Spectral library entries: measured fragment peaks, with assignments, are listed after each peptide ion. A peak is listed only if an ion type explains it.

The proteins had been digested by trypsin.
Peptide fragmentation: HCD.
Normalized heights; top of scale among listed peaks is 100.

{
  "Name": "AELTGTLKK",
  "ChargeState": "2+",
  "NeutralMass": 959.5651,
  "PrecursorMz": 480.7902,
  "ms2": {"102.055": [10, "imm E"], "129.102": [21, "y_1-H2O"], "130.086": [5, "y_1-NH3"], "147.113": [13, "y_1"], "173.092": [76, "a_2"], "187.144": [8, "int(LT-CO)"], "197.128": [3, "int(LT-H2O)"], "201.087": [89, "b_2"], "215.139": [13, "int(LT)"], "242.113": [3, "int(TGT-H2O)"], "242.186": [8, "int(LK)"], "257.197": [4, "y_2-H2O"], "260.124": [4, "int(TGT)"], "275.208": [17, "y_2"], "314.171": [9, "b_3"], "324.208": [6, "y_6²⁺"], "371.745": [6, "y_7-H2O²⁺"], "373.208": [8, "int(LTGT)"], "380.750": [19, "y_7²⁺"], "388.292": [7, "y_3"], "415.219": [4, "b_4"], "436.266": [19, "y_8-H2O²⁺"], "445.271": [7, "y_8²⁺"], "471.785": [5, "p-H2O²⁺"], "489.339": [5, "y_4"], "528.350": [5, "y_5-H2O"], "546.361": [38, "y_5"], "555.276": [3, "b_6-H2O"], "629.398": [6, "y_6-H2O"], "647.408": [90, "y_6"], "742.481": [11, "y_7-H2O"], "760.492": [100, "y_7"], "871.525": [4, "y_8-H2O"], "889.534": [8, "y_8"]}
}
Assignment confidence: very high

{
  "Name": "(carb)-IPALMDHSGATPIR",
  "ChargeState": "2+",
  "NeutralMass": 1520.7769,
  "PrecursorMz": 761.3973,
  "ms2": {"129.102": [18, "a_1"], "169.097": [6, "int(PA)"], "175.119": [9, "y_1"], "254.149": [3, "b_2"], "282.181": [13, "int(PAL)"], "325.187": [7, "b_3"], "385.255": [5, "y_3"], "528.248": [7, "int(PALMD)"], "542.763": [4, "y_10²⁺"], "599.306": [12, "y_11²⁺"], "614.361": [6, "y_6"], "634.824": [4, "y_12²⁺"], "674.345": [13, "b_13²⁺"], "683.350": [100, "y_13²⁺"], "701.393": [14, "y_7"], "752.881": [7, "p-NH3²⁺"], "838.454": [25, "y_8"], "953.478": [19, "y_9"], "1084.519": [20, "y_10"], "1197.603": [8, "y_11"], "1268.639": [7, "y_12"], "1365.691": [4, "y_13"]}
}
Assignment confidence: high

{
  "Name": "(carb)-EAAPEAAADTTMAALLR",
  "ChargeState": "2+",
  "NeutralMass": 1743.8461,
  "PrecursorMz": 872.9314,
  "ms2": {"173.056": [21, "b_1"], "173.092": [4, "int(EA-CO)"], "175.119": [11, "y_1"], "199.108": [10, "int(PE-CO)"], "201.087": [8, "int(EA)"], "227.102": [24, "int(PE)"], "244.093": [80, "b_2"], "287.135": [4, "a_3"], "288.203": [5, "y_2"], "298.140": [41, "int(APE)"], "298.212": [4, "int(ALL)"], "315.130": [25, "b_3"], "369.177": [21, "int(AAPE)"], "401.287": [7, "y_3"], "440.214": [11, "int(PEAAA)"], "472.325": [7, "y_4"], "543.361": [10, "y_5"], "555.241": [6, "int(PEAAAD)"], "612.262": [5, "b_6"], "674.401": [9, "y_6"], "683.298": [4, "b_7"], "706.863": [5, "y_14-H2O²⁺"], "707.367": [6, "y_14-H2O²⁺ 13C"], "715.869": [39, "y_14²⁺"], "775.449": [8, "y_7"], "858.493": [5, "y_8-H2O"], "876.497": [22, "y_8"], "991.523": [37, "y_9"], "1062.561": [56, "y_10"], "1115.585": [4, "y_11-H2O"], "1133.598": [41, "y_11"], "1204.634": [40, "y_12"], "1333.674": [11, "y_13"], "1430.729": [100, "y_14"]}
}
Assignment confidence: high

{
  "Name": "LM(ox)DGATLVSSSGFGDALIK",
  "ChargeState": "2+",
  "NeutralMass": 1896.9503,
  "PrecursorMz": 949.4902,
  "ms2": {"244.092": [3, "int(DGA)"], "260.197": [5, "y_2"], "261.127": [12, "b_2"], "263.069": [5, "int(M(ox)D)"], "320.091": [4, "int(M(ox)DG)"], "357.177": [4, "int(GDAL)"], "373.281": [4, "y_3"], "376.154": [9, "b_3"], "391.128": [8, "int(M(ox)DGA)"], "433.175": [4, "b_4"], "440.214": [9, "b_5-CH4SO"], "444.318": [13, "y_4"], "476.217": [6, "a_5"], "486.202": [3, "b_5-H2O"], "504.212": [8, "b_5"], "541.261": [5, "b_6-CH4SO"], "577.265": [3, "a_6"], "587.249": [13, "b_6-H2O"], "605.260": [9, "b_6"], "616.366": [9, "y_6"], "654.345": [7, "b_7-CH4SO"], "690.349": [5, "a_7"], "700.333": [11, "b_7-H2O"], "718.343": [9, "b_7"], "753.413": [7, "b_8-CH4SO"], "763.434": [4, "y_7"], "799.401": [8, "b_8-H2O"], "817.412": [7, "b_8"], "820.456": [12, "y_8"], "907.487": [15, "y_9"], "917.483": [4, "p-CH4SO²⁺"], "994.519": [24, "y_10"], "1063.541": [4, "y_11-H2O"], "1081.551": [100, "y_11"], "1162.608": [3, "y_12-H2O"], "1180.619": [66, "y_12"], "1293.703": [35, "y_13"], "1376.737": [3, "y_14-H2O"], "1394.750": [38, "y_14"], "1465.786": [7, "y_15"], "1522.808": [8, "y_16"], "1619.822": [3, "y_17-H2O"], "1637.834": [21, "y_17"]}
}
Assignment confidence: high